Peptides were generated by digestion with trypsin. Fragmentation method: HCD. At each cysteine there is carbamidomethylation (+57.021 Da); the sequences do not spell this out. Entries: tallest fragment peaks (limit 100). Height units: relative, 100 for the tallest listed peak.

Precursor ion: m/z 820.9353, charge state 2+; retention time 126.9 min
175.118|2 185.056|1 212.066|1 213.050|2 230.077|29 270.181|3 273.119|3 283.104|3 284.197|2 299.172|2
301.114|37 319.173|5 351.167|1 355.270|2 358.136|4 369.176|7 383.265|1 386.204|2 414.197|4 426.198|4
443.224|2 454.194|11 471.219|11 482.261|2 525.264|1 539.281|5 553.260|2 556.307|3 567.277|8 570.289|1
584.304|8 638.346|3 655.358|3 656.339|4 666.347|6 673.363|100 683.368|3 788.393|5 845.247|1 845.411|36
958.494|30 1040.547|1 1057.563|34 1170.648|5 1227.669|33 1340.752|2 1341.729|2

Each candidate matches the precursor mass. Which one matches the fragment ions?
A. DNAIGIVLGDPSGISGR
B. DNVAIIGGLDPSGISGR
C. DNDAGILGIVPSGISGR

A
Matched fragment ions of the b and y series: 16 for A, 7 for B and 4 for C.

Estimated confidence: 0.99
Assignments: 175.118 [y1], 212.066 [b2-H2O], 213.050 [b2-NH3], 230.077 [b2], 270.181 [int(GIV)], 273.119 [a3], 283.104 [b3-H2O], 284.197 [int(IGI)], 299.172 [int(NAI)], 301.114 [b3], 319.173 [y3], 383.265 [int(IGIV)], 386.204 [a4], 414.197 [b4], 443.224 [a5], 454.194 [b5-NH3], 471.219 [b5], 556.307 [a6], 567.277 [b6-NH3], 584.304 [b6], 655.358 [y7-H2O], 656.339 [y7-NH3], 666.347 [b7-NH3], 673.363 [y7], 683.368 [b7], 788.393 [y8], 845.411 [y9], 958.494 [y10], 1057.563 [y11], 1170.648 [y12], 1227.669 [y13], 1340.752 [y14]